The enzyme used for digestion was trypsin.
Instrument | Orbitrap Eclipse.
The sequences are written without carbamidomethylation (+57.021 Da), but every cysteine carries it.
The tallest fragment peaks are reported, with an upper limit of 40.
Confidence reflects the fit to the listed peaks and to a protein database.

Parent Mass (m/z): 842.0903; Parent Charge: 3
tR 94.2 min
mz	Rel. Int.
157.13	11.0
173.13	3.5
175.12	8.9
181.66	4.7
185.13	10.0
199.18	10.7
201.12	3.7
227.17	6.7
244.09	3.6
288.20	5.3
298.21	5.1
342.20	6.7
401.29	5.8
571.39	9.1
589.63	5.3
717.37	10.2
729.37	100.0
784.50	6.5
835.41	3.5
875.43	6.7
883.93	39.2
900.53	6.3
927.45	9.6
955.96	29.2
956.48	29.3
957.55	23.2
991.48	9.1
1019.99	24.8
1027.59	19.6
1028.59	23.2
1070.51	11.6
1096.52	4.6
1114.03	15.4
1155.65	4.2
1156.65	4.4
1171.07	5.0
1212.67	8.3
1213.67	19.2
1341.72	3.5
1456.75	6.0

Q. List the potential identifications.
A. ALLSTGAGSPPDPQFRPDELNWR, high

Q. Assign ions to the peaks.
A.
157.13 a2+
173.13 internal LS-CO
175.12 y1+
185.13 b2+
201.12 internal LS
298.21 b3+
717.37 y5+
729.37 y11++
835.41 y13++
875.43 y14-NH3++
883.93 y14++
927.45 y15++
955.96 y16++
991.48 y17++
1019.99 y18++
1070.51 y19++
1114.03 y20++
Apparently also in the isolation window: LLDQGQAGDNVGLLLR, 2+, precursor 841.46. Ions: b2+ 227.17, y2+ 288.20, b3+ 342.20, y3+ 401.29, y5+ 571.39, y7+ 784.50, y10+ 1027.59, y11+ 1155.65, y12+ 1212.67